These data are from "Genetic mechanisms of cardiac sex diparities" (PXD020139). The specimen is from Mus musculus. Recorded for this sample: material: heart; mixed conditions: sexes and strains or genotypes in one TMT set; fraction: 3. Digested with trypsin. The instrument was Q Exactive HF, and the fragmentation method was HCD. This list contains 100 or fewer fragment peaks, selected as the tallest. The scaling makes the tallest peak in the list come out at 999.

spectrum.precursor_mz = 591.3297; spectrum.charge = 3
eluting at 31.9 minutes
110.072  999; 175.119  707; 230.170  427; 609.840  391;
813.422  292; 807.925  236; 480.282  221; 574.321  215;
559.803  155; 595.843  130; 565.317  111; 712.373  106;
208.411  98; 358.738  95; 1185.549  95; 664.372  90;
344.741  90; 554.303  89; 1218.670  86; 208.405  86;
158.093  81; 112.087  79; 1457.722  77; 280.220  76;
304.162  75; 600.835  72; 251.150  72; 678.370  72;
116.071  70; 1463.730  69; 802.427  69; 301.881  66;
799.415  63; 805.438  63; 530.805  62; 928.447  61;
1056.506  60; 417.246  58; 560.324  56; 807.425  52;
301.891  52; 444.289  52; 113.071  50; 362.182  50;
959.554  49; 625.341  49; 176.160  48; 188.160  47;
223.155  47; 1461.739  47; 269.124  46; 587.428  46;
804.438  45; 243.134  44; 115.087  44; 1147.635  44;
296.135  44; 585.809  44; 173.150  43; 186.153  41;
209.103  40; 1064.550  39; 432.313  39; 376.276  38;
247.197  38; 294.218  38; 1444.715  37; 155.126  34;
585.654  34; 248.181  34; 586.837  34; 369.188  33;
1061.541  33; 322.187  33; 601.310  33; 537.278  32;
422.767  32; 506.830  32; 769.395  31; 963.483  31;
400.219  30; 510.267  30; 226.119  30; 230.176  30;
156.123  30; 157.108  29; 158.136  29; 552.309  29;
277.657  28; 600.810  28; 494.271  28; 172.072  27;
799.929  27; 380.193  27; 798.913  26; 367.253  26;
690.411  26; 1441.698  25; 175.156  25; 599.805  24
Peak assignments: {"Imm-H": 110.072, "Imm-R-NH3": 112.087, "y1-H2O": 157.108, "y1-NH3": 158.093, "y1": 175.119, "internal-AH": 209.103, "internal-HL-CO": 223.155, "cleaved tag": 230.170, "internal-LE": 243.134, "internal-HL": 251.150, "y4²⁺": 277.657, "b1²⁺": 294.218, "internal-SAH": 296.135, "y2": 304.162, "internal-AHL": 322.187, "b2²⁺": 358.738, "internal-HLE-H2O": 362.182, "internal-HLE": 380.193, "y3-NH3": 400.219, "y3": 417.246, "b3²⁺": 422.767, "b4²⁺": 480.282, "b5²⁺": 530.805, "y4-NH3": 537.278, "y4": 554.303, "b6-H2O²⁺": 565.317, "b6²⁺": 574.321, "p-NH3³⁺": 585.654, "b1": 587.428, "b7-H2O²⁺": 600.835, "b7²⁺": 609.840, "y5": 625.341, "b8²⁺": 678.370, "y6": 712.373, "y7": 813.422, "y8": 928.447, "b4": 959.554, "y9": 1056.506, "b6": 1147.635, "y10": 1185.549, "b7": 1218.670}
Candidates:
* (+229.16)-K(+229.16)EQDTSAHLER 0.99
Calculated mass: 1770.9630 Da
Bonds covered: 10 of 10
Measured neutral mass: 1770.967 Da
Residues whose order the peaks leave open: none